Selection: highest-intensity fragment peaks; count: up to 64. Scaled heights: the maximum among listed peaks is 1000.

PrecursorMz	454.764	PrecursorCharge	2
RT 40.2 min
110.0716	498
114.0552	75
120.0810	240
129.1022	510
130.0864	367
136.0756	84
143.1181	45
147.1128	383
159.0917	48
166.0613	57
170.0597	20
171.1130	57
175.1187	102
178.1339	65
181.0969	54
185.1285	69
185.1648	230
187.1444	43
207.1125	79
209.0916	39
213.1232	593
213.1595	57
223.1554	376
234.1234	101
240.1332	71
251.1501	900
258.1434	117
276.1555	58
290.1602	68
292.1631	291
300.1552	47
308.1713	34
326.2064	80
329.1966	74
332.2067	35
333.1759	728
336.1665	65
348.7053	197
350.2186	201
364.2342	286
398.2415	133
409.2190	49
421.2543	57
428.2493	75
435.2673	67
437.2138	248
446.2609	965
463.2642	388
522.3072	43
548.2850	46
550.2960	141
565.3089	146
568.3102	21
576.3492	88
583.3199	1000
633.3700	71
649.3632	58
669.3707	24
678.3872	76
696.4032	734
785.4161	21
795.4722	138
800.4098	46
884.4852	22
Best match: [Acetyl]-AVLHIGEK
Probability correct: 99%
Chemical formula: C41H69N11O12; Share of listed intensity explained: 85%; Species: Homo sapiens; Stretches of unproven order: none
Peak assignments: 147.1128 is y1, 276.1555 is y2, 333.1759 is y3, 446.2609 is y4, 583.3199 is y5, 292.1631 is y5^2, 696.4032 is y6, 348.7053 is y6^2, 795.4722 is y7, 398.2415 is y7^2, 114.0552 is b1, 213.1232 is b2, 326.2064 is b3, 463.2642 is b4, 576.3492 is b5, 633.3700 is b6, 129.1022 is y1-H2O, 130.0864 is y1-NH3, 258.1434 is y2-H2O, 428.2493 is y4-H2O, 565.3089 is y5-H2O, 678.3872 is y6-H2O, 185.1285 is a2, 143.1181 is int IG-CO, 171.1130 is int IG, 185.1648 is int VL-CO, 213.1595 is int VL, 223.1554 is int LH-CO, 251.1501 is int LH, 300.1552 is int IGE, 308.1713 is int HIG, 350.2186 is int VLH, 364.2342 is int LHI, 421.2543 is int LHIG, 437.2138 is int HIGE, 110.0716 is immonium H

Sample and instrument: The origin of the sample is Homo sapiens. Protein cleavage by trypsin. Tandem mass spectra were obtained by HCD.